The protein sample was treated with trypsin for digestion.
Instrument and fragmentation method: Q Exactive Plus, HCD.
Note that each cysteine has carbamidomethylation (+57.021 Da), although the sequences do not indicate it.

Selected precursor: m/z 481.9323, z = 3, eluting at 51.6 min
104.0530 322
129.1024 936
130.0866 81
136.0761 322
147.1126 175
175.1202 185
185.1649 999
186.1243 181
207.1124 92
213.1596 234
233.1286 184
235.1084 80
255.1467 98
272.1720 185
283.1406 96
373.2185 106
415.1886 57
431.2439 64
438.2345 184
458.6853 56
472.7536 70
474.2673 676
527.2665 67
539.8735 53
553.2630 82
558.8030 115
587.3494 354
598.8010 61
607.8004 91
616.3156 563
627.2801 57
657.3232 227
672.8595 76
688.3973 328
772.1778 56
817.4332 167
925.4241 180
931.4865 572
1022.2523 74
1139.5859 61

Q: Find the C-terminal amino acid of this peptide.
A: Arginine (R)

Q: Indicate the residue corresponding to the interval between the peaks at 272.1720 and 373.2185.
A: Here the gap is 101.0465, a match for threonine (T) with its residue mass of 101.0477.

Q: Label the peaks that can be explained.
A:
y1: 175.12
y2: 272.17
y3: 373.22
y4: 474.27
y5: 587.35
y6: 688.40
y7: 817.43
y8: 931.49
y10^2: 558.80
y11^2: 616.32
y12^2: 672.86
b2: 213.16
y2-NH3: 255.15
y11-NH3^2: 607.80
a2: 185.16
int. GK: 186.12

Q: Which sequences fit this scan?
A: VIDGKNETITTPR
Confidence: near certain, 99%